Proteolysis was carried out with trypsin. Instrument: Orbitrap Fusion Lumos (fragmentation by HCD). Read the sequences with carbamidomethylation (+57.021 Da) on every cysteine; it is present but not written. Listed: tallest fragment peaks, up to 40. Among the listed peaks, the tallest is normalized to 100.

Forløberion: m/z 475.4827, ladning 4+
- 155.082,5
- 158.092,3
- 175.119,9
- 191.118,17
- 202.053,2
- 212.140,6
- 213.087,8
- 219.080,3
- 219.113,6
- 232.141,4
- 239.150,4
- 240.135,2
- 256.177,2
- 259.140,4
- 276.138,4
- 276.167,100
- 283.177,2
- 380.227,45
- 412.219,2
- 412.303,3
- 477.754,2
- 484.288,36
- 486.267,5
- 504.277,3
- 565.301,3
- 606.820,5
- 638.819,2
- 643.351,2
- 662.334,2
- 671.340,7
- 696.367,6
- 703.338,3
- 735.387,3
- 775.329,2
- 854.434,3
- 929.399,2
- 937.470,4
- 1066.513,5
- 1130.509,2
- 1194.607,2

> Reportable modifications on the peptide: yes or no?
Yes. Modification entry: oxidation on M3 and oxidation on M6.

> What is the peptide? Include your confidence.
FAM(+15.99)KEM(+15.99)GTPDVRIDTR
Probability: 99%
Alternative assignments: none in contention

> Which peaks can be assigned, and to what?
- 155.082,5 unknown
- 158.092,3 y1-NH3
- 175.119,9 y1
- 191.118,17 a2
- 202.053,2 unknown
- 212.140,6 unknown
- 213.087,8 int. PD
- 219.080,3 int. AM(+15.99)
- 219.113,6 b2
- 232.141,4 unknown
- 239.150,4 unknown
- 240.135,2 unknown
- 256.177,2 int. VR
- 259.140,4 y2-NH3
- 276.138,4 int. M(+15.99)K
- 276.167,100 y2
- 283.177,2 unknown
- 380.227,45 y6++
- 412.219,2 unknown
- 412.303,3 unknown
- 477.754,2 y8-NH3++
- 484.288,36 int. DVRI
- 486.267,5 y8++
- 504.277,3 y4
- 565.301,3 y10++
- 606.820,5 y11-CH4SO++
- 638.819,2 y11++
- 643.351,2 y5-NH3
- 662.334,2 unknown
- 671.340,7 y12-CH4SO++
- 696.367,6 int. PDVRID
- 703.338,3 y12++
- 735.387,3 unknown
- 775.329,2 unknown
- 854.434,3 unknown
- 929.399,2 unknown
- 937.470,4 unknown
- 1066.513,5 unknown
- 1130.509,2 unknown
- 1194.607,2 unknown

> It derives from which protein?
Large ribosomal subunit protein eL31 (RPL31, P62899), residues 52 to 67.

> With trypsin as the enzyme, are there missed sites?
Number missed: 2, directly after K4 and R12.